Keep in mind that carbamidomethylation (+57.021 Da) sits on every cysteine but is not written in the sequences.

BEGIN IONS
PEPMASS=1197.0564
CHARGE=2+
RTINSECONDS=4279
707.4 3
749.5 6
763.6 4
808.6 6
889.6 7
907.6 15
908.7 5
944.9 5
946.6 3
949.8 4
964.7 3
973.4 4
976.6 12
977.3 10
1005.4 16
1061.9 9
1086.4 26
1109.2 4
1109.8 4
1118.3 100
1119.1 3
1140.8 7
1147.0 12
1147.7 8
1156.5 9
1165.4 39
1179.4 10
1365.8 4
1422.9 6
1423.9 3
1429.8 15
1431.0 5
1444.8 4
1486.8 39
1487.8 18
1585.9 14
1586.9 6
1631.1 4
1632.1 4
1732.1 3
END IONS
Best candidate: TGP(+15.99)P(+15.99)GPP(+15.99)GVVGPQGPTGETGPM(+15.99)GER (prob. 0.40); else TGP(+15.99)P(+15.99)GPP(+15.99)GVVGPQGPTGETGP(+15.99)MGER (prob. 0.20)
The site of the modification is ambiguous.
Assignments, taking the likeliest candidate: 763.6 (y7); 808.6 (b9); 889.6 (b10-H2O); 907.6 (b10); 908.7 (b10 iso1); 946.6 (b11-H2O); 964.7 (b11); 976.6 (y20²⁺); 1005.4 (y21²⁺); 1061.9 (y22²⁺ or b12); 1109.2 (y23-H2O²⁺); 1118.3 (y23²⁺); 1147.0 (y24²⁺); 1147.7 (y11); 1429.8 (y14); 1431.0 (y14 iso1); 1444.8 (b16); 1486.8 (y15); 1487.8 (y15 iso1); 1585.9 (y16); 1586.9 (y16 iso1); 1631.1 (b18); 1632.1 (b18 iso1); 1732.1 (b19)

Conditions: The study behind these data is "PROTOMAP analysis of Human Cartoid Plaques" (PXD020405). The sample was taken from Homo sapiens. Sample conditions: material: carotid atherosclerotic plaque tissue; clinical group: carotid atherosclerosis; method: SDS-PAGE in-gel tryptic digest, label-free LC-MS/MS; fraction: gel band 3. The proteins had been digested by trypsin. Fragmentation = CID. The fragment scans are low resolution (about ±0.5 m/z).